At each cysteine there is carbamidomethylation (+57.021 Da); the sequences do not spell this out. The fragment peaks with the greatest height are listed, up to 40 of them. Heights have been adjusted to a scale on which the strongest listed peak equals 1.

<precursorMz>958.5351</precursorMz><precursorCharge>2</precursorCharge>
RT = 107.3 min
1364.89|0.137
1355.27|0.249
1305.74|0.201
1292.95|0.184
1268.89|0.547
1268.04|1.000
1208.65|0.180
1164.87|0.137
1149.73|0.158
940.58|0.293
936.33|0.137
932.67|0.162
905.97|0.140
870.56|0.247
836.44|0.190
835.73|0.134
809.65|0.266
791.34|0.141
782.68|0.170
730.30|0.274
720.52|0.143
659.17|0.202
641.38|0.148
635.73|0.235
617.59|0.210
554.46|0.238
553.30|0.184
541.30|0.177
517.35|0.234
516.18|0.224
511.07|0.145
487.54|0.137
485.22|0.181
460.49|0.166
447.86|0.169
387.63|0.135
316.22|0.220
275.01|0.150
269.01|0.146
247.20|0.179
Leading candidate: VFPFASPLVNQVTIVER
ID confidence: probable
PTMs: none
Theoretical neutral mass: 1915.0567 Da
Cleavages seen: 3 of 16
Protein: Large ribosomal subunit protein bL19 (rplS, Q9RWB4)
Protein positions: 80-96
Species: Deinococcus radiodurans
Marked peaks: 247.20 [b2+] | 316.22 [a3+] | 617.59 [y5+] | 835.73 [y15++] | 940.58 [b9-H2O+ or y8-H2O+] | 1268.04 [y11+] | 1268.89 [y11+ 13C]

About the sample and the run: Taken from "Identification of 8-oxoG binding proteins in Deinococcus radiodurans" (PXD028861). Species sampled: Deinococcus radiodurans R1 = ATCC 13939 = DSM 20539. The study searches for proteins in Deinococcus radiodurans that preferentially bind RNA carrying the oxidative lesion 8-oxoG. Whole-cell lysates were pulled down with biotinylated RNA oligonucleotides carrying 8-oxoG or unmodified guanine, and the bound proteins were identified by LC-MS/MS and compared between the two baits. Sample details: strain: R1 (ATCC 13939); material: whole-cell lysate; genotype: wild type; treatment: 8-oxoG-modified RNA bait; medium: TGY; time: harvested at OD600 0.8; extract: RNA affinity pull-down eluate. enzyme=trypsin. Fragmentation was carried out by HCD. Fragments were measured at unit resolution, so match them within 0.5 m/z.